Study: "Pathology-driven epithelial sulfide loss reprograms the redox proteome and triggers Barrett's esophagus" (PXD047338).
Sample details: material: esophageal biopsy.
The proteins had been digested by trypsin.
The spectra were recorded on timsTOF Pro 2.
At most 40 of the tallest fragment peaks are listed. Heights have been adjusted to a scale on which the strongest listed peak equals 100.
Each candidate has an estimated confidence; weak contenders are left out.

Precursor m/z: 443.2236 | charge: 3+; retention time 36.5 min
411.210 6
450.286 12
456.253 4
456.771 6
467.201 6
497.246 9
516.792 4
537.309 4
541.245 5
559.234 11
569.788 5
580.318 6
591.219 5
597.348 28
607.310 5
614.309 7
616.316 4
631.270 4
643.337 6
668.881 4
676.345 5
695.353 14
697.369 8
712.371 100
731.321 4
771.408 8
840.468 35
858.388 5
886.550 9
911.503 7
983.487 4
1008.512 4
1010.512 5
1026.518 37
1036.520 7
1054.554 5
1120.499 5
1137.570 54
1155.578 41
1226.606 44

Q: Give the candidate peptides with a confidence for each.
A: TAEDAKDFFKR
How sure: confident, 99%

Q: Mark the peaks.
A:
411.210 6 ?
450.286 12 y3
456.253 4 y7^2+
456.771 6 ?
467.201 6 ?
497.246 9 ?
516.792 4 ?
537.309 4 ?
541.245 5 ?
559.234 11 ?
569.788 5 y9-NH3^2+
580.318 6 y4-NH3
591.219 5 ?
597.348 28 y4
607.310 5 ?
614.309 7 ?
616.316 4 ?
631.270 4 ?
643.337 6 ?
668.881 4 ?
676.345 5 ?
695.353 14 y5-NH3
697.369 8 ?
712.371 100 y5
731.321 4 b7
771.408 8 ?
840.468 35 y6
858.388 5 ?
886.550 9 ?
911.503 7 y7
983.487 4 ?
1008.512 4 y8-H2O
1010.512 5 ?
1026.518 37 y8
1036.520 7 ?
1054.554 5 ?
1120.499 5 ?
1137.570 54 y9-H2O
1155.578 41 y9
1226.606 44 y10

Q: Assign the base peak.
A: The ion at m/z 712.371 is y5, corresponding to the last 5 residues (DFFKR), charge 1+.

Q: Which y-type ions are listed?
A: y3, y4, y5, y6, y7, y8, y9 and y10.

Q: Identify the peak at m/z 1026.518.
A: The peak at m/z 1026.518 comes from y8, that is, the last 8 residues (DAKDFFKR), charge 1+.

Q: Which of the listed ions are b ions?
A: b7.